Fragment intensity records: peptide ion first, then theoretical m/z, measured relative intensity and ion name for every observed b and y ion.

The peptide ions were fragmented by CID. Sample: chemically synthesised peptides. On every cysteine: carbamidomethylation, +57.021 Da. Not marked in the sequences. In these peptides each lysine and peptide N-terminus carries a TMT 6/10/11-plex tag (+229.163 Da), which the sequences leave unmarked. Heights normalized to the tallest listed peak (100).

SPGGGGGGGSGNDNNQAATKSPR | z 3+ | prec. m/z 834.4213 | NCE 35
272.172	2	y2
317.202	18	b1
359.204	3	y3
409.258	2	y5(2+)
414.255	7	b2
444.777	2	y6(2+)
471.276	6	b3
480.295	5	y7(2+)
528.298	4	b4
544.325	6	y8(2+)
585.319	2	b5
601.346	5	y9(2+)
642.341	4	b6
658.368	79	y10(2+)
699.362	9	b7
716.462	7	y4
756.384	9	b8
772.903	4	y12(2+)
801.413	13	y13(2+)
813.405	12	b9
817.509	21	y5
844.929	4	y14(2+)
873.440	2	y15(2+)
888.546	9	y6
900.437	4	b10
901.951	2	y16(2+)
930.461	5	y17(2+)
957.459	4	b11
959.584	16	y7
1015.994	7	y20(2+)
1044.504	11	y21(2+)
1071.502	7	b12
1072.030	7	b20(2+)
1087.642	3	y8
1093.031	100	y22(2+)
1115.546	6	b21(2+)
1164.073	20	b22(2+)
1186.529	27	b13
1201.685	4	y9
1300.572	3	b14
1315.728	6	y10
1414.615	2	b15
1542.673	1	b16
1613.710	2	b17
1802.894	1	y16

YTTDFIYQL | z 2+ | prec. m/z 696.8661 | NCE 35
260.160	8	y2
393.234	1	b1
423.224	16	y3
536.308	3	y4
595.329	2	b3
710.356	3	b4
857.424	13	b5
970.508	100	b6
1133.572	31	b7

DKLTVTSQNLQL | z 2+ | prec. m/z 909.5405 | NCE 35
345.197	7	b1
487.287	2	y4
602.371	4	b7(2+)
615.346	6	y5
666.400	59	b8(2+)
702.455	6	b2
723.422	95	b9(2+)
737.446	15	y11(2+)
779.964	79	b10(2+)
803.426	2	y7
815.539	8	b3
843.993	100	b11(2+)
916.587	5	b4
1015.655	21	b5
1116.703	14	b6
1203.735	4	b7
1331.793	10	b8
1445.836	5	b9
1473.884	6	y11
1558.921	8	b10

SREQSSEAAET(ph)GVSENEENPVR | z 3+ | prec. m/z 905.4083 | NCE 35
301.677	1	b3(2+)
317.202	2	b1
365.706	2	b4(2+)
371.240	10	y3
372.188	3	y6(2+)
409.222	3	b5(2+)
429.209	2	y7(2+)
452.738	3	b6(2+)
473.303	8	b2
485.283	20	y4
493.731	2	y8(2+)
517.259	38	b7(2+)
537.247	1	y9(2+)
552.778	28	b8(2+)
586.781	3	y10(2+)
588.296	29	b9(2+)
602.346	6	b3
614.326	20	y5
615.291	9	y11(2+)
652.818	57	b10(2+)
705.798	3	y12(2+)
730.405	7	b4
743.368	15	y6
770.320	4	y13(2+)
771.835	2	b12(2+)
805.838	9	y14(2+)
817.437	6	b5
821.370	61	b13(2+)
841.357	70	y15(2+)
857.411	85	y7
864.886	16	b14(2+)
905.878	2	y16(2+)
929.407	6	b15(2+)
949.394	2	y17(2+)
986.454	23	y8
992.910	7	y18(2+)
1033.511	8	b7
1050.950	9	b17(2+)
1073.486	100	y9
1104.548	11	b8
1115.471	19	b18(2+)
1121.461	1	y20(2+)
1172.554	31	y10
1175.585	14	b9
1199.511	4	y21(2+)
1221.019	3	b20(2+)
1229.576	70	y11
1270.553	14	b21(2+)
1304.628	6	b10
1410.590	5	y12
1539.632	2	y13
1681.707	4	y15

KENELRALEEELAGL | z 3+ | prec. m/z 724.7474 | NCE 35
358.739	5	b2(2+)
480.282	5	b4(2+)
614.874	5	b6(2+)
631.330	2	y6
650.393	2	b7(2+)
671.864	2	y12(2+)
706.935	12	b8(2+)
771.456	12	b9(2+)
835.978	16	b10(2+)
900.499	100	b11(2+)
957.041	100	b12(2+)
959.556	5	b4
992.559	77	b13(2+)
1021.070	37	b14(2+)